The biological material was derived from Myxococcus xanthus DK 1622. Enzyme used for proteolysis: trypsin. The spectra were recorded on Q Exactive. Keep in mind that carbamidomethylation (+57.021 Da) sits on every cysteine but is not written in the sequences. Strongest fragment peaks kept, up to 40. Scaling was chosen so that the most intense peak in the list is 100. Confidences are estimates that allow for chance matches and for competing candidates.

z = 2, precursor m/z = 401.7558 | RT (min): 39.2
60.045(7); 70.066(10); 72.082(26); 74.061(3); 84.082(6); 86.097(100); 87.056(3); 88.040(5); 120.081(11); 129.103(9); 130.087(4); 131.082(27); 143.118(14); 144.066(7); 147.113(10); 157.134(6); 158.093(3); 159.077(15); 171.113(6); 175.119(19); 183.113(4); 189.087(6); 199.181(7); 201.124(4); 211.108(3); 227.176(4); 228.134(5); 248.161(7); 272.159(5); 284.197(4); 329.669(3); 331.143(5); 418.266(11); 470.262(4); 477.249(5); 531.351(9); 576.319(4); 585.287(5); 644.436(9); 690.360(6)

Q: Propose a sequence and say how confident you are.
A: SALIGLTK
How sure: 0.99

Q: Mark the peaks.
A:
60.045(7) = a1; 70.066(10) = unassigned; 72.082(26) = unassigned; 74.061(3) = immonium T; 84.082(6) = immonium K-NH3; 86.097(100) = immonium L/I; 87.056(3) = unassigned; 88.040(5) = unassigned; 120.081(11) = unassigned; 129.103(9) = y1-H2O; 130.087(4) = y1-NH3; 131.082(27) = a2; 143.118(14) = internal IG-CO; 144.066(7) = unassigned; 147.113(10) = y1; 157.134(6) = unassigned; 158.093(3) = unassigned; 159.077(15) = b2; 171.113(6) = internal IG; 175.119(19) = unassigned; 183.113(4) = unassigned; 189.087(6) = unassigned; 199.181(7) = internal LI-CO; 201.124(4) = y4-NH3(2+); 211.108(3) = unassigned; 227.176(4) = internal LI; 228.134(5) = unassigned; 248.161(7) = y2; 272.159(5) = b3; 284.197(4) = internal LIG; 329.669(3) = unassigned; 331.143(5) = unassigned; 418.266(11) = y4; 470.262(4) = unassigned; 477.249(5) = unassigned; 531.351(9) = y5; 576.319(4) = unassigned; 585.287(5) = unassigned; 644.436(9) = y6; 690.360(6) = unassigned